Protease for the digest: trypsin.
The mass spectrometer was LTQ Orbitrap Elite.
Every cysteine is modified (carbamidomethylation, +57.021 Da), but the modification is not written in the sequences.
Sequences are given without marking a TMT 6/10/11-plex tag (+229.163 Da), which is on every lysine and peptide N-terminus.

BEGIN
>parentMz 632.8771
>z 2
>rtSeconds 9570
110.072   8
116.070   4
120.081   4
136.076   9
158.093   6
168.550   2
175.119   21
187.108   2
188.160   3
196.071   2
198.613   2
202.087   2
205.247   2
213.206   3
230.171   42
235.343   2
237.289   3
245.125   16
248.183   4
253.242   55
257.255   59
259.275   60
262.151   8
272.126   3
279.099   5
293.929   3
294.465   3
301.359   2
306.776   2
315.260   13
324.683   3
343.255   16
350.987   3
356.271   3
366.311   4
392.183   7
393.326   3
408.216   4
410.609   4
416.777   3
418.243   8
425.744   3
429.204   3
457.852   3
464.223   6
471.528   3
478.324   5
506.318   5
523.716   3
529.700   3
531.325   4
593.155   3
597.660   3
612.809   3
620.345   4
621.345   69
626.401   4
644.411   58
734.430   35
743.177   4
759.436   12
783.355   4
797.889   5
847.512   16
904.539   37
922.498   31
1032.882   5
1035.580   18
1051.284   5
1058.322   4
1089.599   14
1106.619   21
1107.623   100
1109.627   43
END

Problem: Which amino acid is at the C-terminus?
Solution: R, arginine.

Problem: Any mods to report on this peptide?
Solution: No, nothing to report.

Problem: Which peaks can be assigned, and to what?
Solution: y1 (175.119); y2 (262.151); y4 (418.243); y5 (531.325); y6 (644.411); y7 (759.436); y8 (922.498); b1 (343.255); b2 (506.318); b3 (621.345); b4 (734.430); b5 (847.512); b6 (904.539); y1-NH3 (158.093); y2-NH3 (245.125); y6-H2O (626.401); a1 (315.260); a2 (478.324); int. YDI (392.183); imm(Y) (136.076); tag ion (230.171)

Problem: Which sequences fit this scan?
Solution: LYDILGVSR
Posterior probability: 0.99